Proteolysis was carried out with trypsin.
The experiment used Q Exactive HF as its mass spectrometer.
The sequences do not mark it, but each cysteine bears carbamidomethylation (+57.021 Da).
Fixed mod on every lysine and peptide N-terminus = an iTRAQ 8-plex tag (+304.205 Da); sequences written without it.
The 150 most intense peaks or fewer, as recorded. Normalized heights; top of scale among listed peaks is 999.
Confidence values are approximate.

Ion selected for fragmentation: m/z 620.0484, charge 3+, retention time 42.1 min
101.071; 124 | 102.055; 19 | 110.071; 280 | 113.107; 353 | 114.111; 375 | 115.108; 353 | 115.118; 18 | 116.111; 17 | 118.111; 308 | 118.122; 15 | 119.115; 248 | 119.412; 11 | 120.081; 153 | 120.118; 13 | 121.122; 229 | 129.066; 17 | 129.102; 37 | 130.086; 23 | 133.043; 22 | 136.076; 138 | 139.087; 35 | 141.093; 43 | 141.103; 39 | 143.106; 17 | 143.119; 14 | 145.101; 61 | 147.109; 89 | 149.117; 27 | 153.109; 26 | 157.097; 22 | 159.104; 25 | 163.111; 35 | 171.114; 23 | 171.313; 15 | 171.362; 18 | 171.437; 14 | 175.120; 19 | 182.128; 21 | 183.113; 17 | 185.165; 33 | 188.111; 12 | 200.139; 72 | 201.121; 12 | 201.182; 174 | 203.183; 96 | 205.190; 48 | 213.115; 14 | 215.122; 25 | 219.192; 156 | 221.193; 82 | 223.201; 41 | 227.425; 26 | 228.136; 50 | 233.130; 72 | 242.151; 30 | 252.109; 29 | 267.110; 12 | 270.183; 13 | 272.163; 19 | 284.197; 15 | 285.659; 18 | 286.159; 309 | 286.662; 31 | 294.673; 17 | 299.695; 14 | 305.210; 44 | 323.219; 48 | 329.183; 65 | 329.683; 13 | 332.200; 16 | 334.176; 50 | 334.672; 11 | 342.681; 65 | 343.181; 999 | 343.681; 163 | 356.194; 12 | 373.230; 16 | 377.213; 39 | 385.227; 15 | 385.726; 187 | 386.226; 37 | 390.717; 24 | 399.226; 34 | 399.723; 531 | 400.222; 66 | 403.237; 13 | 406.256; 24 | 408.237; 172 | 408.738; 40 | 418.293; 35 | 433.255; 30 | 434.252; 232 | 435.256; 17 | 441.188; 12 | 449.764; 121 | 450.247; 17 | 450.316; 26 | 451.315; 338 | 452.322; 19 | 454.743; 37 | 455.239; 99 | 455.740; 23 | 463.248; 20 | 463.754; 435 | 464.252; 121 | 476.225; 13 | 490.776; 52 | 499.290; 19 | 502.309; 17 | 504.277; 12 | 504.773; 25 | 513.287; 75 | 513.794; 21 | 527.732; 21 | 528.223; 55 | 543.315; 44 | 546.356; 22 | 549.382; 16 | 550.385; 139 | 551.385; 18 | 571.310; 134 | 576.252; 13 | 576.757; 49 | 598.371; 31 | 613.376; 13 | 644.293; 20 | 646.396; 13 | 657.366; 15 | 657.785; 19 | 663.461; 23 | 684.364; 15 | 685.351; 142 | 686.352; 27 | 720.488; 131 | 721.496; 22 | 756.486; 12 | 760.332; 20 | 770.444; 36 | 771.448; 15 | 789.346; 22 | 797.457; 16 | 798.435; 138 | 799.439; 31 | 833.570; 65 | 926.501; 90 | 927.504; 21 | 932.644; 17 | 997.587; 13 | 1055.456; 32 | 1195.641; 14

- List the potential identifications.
  EHNLQVLGLVK - almost certain

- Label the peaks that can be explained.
  451.315 (y1 +K), 550.385 (y2 +V), 663.461 (y3 +L), 720.488 (y4 +G), 833.570 (y5 +L), 932.644 (y6 +V), 434.252 (b1 +E), 571.310 (b2 +H), 286.159 (b2²⁺), 685.351 (b3 +N), 343.181 (b3²⁺), 798.435 (b4 +L), 399.723 (b4²⁺), 926.501 (b5 +Q), 463.754 (b5²⁺), 513.287 (b6²⁺ +V), 334.176 (b3-H2O²⁺), 334.672 (b3-NH3²⁺), 390.717 (b4-H2O²⁺), 454.743 (b5-H2O²⁺), 455.239 (b5-NH3²⁺), 504.277 (b6-H2O²⁺), 504.773 (b6-NH3²⁺), 406.256 (a1), 543.315 (a2), 657.366 (a3), 770.444 (a4), 242.151 (internal LQ), 252.109 (internal HN), 284.197 (internal LGL), 101.071 (immonium Q), 102.055 (immonium E), 110.071 (immonium H), 305.210 (cleaved tag), 113.107 (tag reporter), 114.111 (tag reporter), 115.108 (tag reporter), 115.118 (tag reporter), 116.111 (tag reporter), 118.111 (tag reporter), 118.122 (tag reporter), 119.115 (tag reporter), 120.118 (tag reporter), 121.122 (tag reporter), 286.662 (b2²⁺ 13C), 343.681 (b3²⁺ 13C), 400.222 (b4²⁺ 13C), 435.256 (b1 13C), 452.322 (y1 13C), 455.740 (b5-NH3²⁺ 13C), 464.252 (b5²⁺ 13C), 551.385 (y2 13C), 686.352 (b3 13C), 721.496 (y4 13C), 771.448 (a4 13C), 799.439 (b4 13C), 927.504 (b5 13C)